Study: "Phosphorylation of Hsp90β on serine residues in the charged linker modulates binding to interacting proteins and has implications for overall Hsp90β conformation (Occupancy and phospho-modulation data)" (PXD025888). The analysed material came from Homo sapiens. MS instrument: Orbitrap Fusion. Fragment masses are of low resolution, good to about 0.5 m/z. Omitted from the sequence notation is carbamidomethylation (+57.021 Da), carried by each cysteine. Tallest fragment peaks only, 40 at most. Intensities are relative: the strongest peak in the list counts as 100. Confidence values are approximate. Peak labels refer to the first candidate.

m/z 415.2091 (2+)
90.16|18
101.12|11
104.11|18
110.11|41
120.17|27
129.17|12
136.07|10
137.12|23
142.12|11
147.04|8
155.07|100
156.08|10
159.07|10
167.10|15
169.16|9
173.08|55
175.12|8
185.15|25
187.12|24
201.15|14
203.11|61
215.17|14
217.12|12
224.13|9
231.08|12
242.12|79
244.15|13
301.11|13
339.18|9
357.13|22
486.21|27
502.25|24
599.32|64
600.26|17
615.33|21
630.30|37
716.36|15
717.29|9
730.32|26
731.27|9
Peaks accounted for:
185.15  y1+ +R[Label:13C(6)15N(4)]
242.12  y2+ +G
357.13  y3+ +D
486.21  y4+ +E
599.32  y5+ +L
730.32  y6+ +M
231.08  b2+ +VM
167.10  y1-H2O+
224.13  y2-H2O+
339.18  y3-H2O+
203.11  a2+
104.11  immonium M
600.26  y5+ isotope
731.27  y6+ isotope
Sequence: VMLEDGR[Label:13C(6)15N(4)] [secure, 99%]
Mods: a heavy SILAC label on R7 | Molecular formula: C27[13C]6H58N6[15N]4O12S | Calculated mass: 828.4039 Da | Intensity explained: 42% | Bond coverage: 6 of 6 | Source protein: Polyadenylate-binding protein 4 (PABPC4, Q13310) | Position in protein: 325-331 | Species: Homo sapiens | Observed mass: 828.404 Da | Order taken from the database: none